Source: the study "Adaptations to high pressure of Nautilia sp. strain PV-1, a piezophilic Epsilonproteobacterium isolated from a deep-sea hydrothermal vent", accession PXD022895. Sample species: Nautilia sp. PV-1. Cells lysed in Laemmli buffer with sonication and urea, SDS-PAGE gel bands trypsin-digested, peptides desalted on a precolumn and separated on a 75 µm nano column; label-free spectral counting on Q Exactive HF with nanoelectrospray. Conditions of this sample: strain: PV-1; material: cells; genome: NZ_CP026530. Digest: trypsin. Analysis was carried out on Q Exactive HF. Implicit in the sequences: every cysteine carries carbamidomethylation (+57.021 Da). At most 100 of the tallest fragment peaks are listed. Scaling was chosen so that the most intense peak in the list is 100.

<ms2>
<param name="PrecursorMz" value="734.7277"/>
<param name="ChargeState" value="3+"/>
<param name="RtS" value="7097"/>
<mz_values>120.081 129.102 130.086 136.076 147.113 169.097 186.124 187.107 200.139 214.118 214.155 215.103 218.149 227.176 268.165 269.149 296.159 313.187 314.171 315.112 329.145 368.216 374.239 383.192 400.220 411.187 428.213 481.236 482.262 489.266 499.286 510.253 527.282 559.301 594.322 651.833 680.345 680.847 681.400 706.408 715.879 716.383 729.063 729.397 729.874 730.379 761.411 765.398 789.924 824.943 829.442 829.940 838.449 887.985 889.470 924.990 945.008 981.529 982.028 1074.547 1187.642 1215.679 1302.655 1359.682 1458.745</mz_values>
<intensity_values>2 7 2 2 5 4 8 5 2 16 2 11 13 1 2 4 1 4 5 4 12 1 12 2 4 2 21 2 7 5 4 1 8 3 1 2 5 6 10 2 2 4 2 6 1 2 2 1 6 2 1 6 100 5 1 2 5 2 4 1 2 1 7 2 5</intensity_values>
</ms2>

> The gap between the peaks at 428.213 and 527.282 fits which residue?
The step is 99.069; valine (V) has residue mass 99.068 and matches it.

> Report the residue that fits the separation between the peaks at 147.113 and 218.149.
Gap of 71.036 observed, consistent with residue mass 71.037 for alanine (A).

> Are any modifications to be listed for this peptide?
No modifications to list.

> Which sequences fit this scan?
VDVNVPGCPPRPQAIIDGVAK
Certainty: 98%

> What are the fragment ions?
147.113: y1 +K
218.149: y2 +A
374.239: y4 +GV
489.266: y5 +D
681.400: y13 2+
761.411: y14 2+ +C
789.924: y15 2+ +G
838.449: y16 2+ +P
887.985: y17 2+ +V
945.008: y18 2+ +N
215.103: b2 +VD
314.171: b3 +V
428.213: b4 +N
527.282: b5 +V
129.102: y1-H2O
130.086: y1-NH3
200.139: y2-H2O
829.442: y16-H2O 2+
829.940: y16-NH3 2+
296.159: b3-H2O
411.187: b4-NH3
510.253: b5-NH3
187.107: a2
400.220: a4
499.286: a5
186.124: int. VN-CO
214.118: int. VN
227.176: int. II
313.187: int. VNV
315.112: int. PGC
329.145: int. DVN

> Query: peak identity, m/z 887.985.
The ion observed at m/z 887.985 is y17 2+. It represents the last 17 residues (VPGCPPRPQAIIDGVAK), charge 2+.